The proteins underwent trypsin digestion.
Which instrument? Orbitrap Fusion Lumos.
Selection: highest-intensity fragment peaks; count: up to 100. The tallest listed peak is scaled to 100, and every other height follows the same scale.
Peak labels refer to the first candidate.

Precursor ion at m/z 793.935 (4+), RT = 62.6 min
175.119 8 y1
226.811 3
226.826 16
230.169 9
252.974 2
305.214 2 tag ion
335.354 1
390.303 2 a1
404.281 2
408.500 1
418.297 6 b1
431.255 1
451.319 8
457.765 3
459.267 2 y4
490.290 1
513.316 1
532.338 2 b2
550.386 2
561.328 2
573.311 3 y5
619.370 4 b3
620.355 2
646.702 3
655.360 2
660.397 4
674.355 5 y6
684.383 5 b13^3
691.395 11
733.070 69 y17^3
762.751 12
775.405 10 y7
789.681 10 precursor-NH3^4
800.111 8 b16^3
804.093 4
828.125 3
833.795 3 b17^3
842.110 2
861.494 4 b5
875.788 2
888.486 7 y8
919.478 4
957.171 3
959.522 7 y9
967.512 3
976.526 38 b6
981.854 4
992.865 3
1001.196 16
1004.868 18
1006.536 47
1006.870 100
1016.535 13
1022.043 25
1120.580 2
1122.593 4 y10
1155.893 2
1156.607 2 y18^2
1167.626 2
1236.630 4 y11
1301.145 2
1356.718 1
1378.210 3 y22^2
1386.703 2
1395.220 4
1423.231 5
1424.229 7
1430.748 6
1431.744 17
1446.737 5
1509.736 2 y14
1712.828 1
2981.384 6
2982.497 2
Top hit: (+304.21)-LNSLEDVRK(+304.21)GSENYALTTNQGVR, probability 99%
PTMs: a TMTpro tag on the N-terminus and a TMTpro tag on K9
Formula: C123[13C]14H228N36[15N]4O45
Calculated monoisotopic mass: 3171.7133 Da
Matched intensity: 35%
Cleavages seen: 15 of 22
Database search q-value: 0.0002
Precursor neutral mass: 3171.711 Da